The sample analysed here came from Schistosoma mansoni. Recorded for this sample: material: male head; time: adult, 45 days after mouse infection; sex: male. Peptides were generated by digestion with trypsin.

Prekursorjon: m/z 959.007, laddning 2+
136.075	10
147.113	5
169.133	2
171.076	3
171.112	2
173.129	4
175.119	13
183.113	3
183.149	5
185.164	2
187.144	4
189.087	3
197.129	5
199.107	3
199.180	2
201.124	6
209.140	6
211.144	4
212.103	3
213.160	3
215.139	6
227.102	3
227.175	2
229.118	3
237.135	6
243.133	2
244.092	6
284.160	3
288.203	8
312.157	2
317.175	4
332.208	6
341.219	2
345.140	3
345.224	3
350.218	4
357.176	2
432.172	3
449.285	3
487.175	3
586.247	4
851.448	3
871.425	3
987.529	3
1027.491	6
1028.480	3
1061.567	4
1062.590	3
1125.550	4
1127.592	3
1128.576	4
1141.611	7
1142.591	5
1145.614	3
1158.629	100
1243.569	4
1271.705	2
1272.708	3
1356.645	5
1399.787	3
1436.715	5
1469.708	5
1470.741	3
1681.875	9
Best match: LTSTDQIPPLFTWELR [very strong, 99%]
PTMs: none
Residues the ladder does not order: L1-T2, S3-D5, P9-L10, F11-E14
Peak labels: int(TS-H2O) (171.076), y1 (175.119), int(IP-CO) (183.149), a2 (187.144), int(TS) (189.087), b2-H2O (197.129), int(IP) (211.144), b2 (215.139), int(EL) (243.133), int(DQ) (244.092), b3-H2O (284.160), y2 (288.203), int(TDQ) (345.140), int(DQI) (357.176), int(STDQ) (432.172), y6 (851.448), y8 (1061.567), y9-NH3 (1141.611), y9 (1158.629), y10 (1271.705), y10 M+1 (1272.708), y11 (1399.787)